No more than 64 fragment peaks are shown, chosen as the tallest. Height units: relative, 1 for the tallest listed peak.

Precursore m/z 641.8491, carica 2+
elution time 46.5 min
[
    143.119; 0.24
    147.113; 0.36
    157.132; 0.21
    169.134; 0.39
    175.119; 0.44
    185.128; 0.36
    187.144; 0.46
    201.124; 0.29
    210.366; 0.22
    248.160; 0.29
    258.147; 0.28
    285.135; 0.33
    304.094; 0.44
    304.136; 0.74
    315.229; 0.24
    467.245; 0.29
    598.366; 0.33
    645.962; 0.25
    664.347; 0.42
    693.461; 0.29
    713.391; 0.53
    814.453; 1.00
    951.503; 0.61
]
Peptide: ALFHTDLVNPR
Estimated confidence: 99%
Could also be: n/a
Modifications: none
Chemical formula: C58H91N17O16
Calculated mass: 1281.6830 Da
Share of listed intensity explained: 34%
Taxon: Bos taurus
Order taken from the database: A1-L2, H4-T5, L7-P10
Marked peaks: a2 157.132; y1 175.119; b2 185.128; internal FH 285.135; y8-H2O++ 467.245; y5 598.366; y6 713.391; y8 951.503

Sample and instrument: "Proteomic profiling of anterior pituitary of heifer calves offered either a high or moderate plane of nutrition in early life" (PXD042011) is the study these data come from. Species sampled: Bos taurus. The sample: material: anterior pituitary; time: 21 weeks of age. Peptides were produced with trypsin as the protease. Instrument = Q Exactive HF; fragmentation = HCD.